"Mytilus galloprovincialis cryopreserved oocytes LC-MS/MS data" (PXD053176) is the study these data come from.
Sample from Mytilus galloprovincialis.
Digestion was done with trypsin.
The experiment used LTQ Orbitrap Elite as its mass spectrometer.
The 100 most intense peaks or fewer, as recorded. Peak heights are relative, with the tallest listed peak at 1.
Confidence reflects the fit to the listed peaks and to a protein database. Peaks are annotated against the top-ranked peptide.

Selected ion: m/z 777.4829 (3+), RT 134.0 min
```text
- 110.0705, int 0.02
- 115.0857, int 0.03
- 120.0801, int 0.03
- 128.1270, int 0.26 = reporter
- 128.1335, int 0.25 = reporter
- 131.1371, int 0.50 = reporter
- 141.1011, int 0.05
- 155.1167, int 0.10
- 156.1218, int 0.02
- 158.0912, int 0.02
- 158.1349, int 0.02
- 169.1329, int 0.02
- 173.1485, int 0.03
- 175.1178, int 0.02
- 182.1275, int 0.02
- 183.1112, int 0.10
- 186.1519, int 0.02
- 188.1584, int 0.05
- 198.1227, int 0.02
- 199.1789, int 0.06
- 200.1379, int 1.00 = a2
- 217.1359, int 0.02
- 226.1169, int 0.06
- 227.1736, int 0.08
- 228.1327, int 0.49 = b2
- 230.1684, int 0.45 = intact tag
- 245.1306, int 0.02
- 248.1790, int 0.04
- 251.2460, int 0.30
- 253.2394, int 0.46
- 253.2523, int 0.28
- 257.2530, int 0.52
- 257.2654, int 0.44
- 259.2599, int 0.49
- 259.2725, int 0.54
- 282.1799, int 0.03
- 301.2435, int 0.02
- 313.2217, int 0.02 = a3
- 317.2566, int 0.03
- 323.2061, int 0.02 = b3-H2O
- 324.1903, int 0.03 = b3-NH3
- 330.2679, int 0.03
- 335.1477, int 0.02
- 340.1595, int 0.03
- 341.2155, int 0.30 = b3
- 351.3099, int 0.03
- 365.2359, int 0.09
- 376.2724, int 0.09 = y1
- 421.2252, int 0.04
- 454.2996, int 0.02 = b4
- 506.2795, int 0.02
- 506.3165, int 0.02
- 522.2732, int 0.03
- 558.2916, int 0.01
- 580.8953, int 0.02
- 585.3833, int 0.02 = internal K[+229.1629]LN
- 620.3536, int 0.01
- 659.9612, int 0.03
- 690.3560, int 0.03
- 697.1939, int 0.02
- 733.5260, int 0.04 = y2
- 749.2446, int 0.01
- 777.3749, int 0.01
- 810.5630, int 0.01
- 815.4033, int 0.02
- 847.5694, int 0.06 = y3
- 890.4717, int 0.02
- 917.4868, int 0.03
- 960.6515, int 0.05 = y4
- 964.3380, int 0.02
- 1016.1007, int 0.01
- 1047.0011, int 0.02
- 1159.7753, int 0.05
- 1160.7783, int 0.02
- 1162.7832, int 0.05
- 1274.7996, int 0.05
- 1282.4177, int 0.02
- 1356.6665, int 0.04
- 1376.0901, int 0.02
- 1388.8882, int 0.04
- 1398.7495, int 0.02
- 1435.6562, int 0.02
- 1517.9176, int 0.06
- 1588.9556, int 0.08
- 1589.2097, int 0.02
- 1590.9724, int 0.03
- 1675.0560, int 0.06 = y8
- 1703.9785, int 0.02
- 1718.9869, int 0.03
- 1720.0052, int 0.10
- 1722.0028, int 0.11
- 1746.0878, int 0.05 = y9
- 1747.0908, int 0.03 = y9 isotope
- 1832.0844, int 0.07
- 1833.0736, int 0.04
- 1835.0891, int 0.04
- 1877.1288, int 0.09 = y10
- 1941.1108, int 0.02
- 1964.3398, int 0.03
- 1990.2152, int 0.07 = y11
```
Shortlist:
1) NLLLMAEIDK[+229.1629]LNK[+229.1629]K[+229.1629] (prob. 99%)
Modified residues: a TMT 6/10/11-plex tag on K10, a TMT 6/10/11-plex tag on K13 and a TMT 6/10/11-plex tag on K14
Molecular formula: C97[13C]12H191N22[15N]3O27S
Monoisotopic mass: 2329.4376 Da
Error: -4.6 ppm
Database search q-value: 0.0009
Taxon: Mytilus galloprovincialis
Observed mass: 2329.427 Da
Order not shown by the fragments: N1-L2, E7-K10